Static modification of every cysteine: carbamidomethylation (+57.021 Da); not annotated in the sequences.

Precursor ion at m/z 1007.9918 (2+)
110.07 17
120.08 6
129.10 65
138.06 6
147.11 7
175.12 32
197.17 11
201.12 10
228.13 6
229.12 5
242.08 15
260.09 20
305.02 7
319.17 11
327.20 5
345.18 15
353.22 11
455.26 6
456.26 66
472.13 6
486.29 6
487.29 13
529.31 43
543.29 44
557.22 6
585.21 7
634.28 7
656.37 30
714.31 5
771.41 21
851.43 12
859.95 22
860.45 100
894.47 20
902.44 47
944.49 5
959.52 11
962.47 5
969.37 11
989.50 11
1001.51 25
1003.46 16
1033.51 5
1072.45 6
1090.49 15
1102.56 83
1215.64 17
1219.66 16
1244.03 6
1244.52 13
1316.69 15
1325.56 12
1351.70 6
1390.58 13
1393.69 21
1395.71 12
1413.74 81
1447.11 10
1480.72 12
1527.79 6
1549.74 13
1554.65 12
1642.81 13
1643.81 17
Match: GSDIDNPTLTVMDISPPSR
Match probability: 99%
Formula: C84H139N23O32S | Calculated mass: 2013.9677 Da | Precursor error: +0.7 ppm | Protein: Mitogen-activated protein kinase kinase kinase 2 (MAP3K2, Q9Y2U5) | Taxon: Homo sapiens
Assigned peaks:
mz,ion
175.12,y1
456.26,y4
543.29,y5
656.37,y6
771.41,y7
902.44,y8
1001.51,y9
1102.56,y10
1215.64,y11
1316.69,y12
1413.74,y13
1527.79,y14
1642.81,y15
260.09,b3
242.08,b3-H2O
585.21,b6-NH3
201.12,int(TV)
229.12,int(DI)
1643.81,y15 M+1

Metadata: The sample is from Homo sapiens. Sample conditions: material: bladder tissue; method: LC-MS/MS, Q Exactive HF. Digestion protease: trypsin. Acquired with HCD fragmentation.